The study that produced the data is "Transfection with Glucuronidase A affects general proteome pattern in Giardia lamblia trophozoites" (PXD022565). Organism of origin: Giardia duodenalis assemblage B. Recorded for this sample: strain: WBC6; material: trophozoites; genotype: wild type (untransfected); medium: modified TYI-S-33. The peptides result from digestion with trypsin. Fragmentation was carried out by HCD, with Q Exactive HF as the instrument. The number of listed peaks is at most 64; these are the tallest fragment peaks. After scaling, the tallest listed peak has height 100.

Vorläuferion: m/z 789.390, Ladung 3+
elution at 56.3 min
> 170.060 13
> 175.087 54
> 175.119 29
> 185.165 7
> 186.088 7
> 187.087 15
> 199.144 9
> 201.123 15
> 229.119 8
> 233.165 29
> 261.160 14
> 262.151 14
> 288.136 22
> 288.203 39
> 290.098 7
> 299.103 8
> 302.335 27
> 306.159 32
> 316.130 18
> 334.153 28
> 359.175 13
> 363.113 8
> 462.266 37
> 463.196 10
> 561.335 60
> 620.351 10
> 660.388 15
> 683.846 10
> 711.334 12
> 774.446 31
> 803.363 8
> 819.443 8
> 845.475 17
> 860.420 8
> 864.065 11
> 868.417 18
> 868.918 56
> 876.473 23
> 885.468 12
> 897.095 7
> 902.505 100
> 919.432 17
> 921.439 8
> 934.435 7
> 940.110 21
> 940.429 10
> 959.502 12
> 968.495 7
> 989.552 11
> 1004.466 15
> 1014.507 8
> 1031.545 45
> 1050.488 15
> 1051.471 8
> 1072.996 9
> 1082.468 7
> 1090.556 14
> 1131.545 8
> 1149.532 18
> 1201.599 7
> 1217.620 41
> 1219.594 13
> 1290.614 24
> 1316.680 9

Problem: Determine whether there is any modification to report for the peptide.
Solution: Yes, specifically carbamidomethylation on C8.

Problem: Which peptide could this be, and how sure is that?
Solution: FLSSGPVC(+57.02)AMVWEGANVVSISR
Confidence: 99%
Next best: -

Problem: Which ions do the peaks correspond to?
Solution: 175.119 y1 +R; 262.151 y2 +S; 462.266 y4 +SI; 561.335 y5 +V; 774.446 y7 +NV; 845.475 y8 +A; 902.505 y9 +G; 1031.545 y10 +E; 1217.620 y11 +W; 1316.680 y12 +V; 261.160 b2 +FL; 919.432 b9; 1149.532 b11 +MV; 885.468 y9-NH3; 1014.507 y10-NH3; 1131.545 b11-H2O; 233.165 a2; 186.088 internal-AN; 199.144 internal-VV; 201.123 internal-LS; 288.136 internal-WE-CO; 316.130 internal-WE; 363.113 internal-C(+57.02)AM

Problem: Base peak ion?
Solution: m/z 902.505 is assigned as y9, that is, the last 9 residues (GANVVSISR), charge 1+.

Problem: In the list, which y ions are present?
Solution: y1, y2, y4, y5, y7, y8, y9, y10, y11 and y12.

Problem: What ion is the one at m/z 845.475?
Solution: The peak at m/z 845.475 comes from y8, that is, the last 8 residues (ANVVSISR), charge 1+.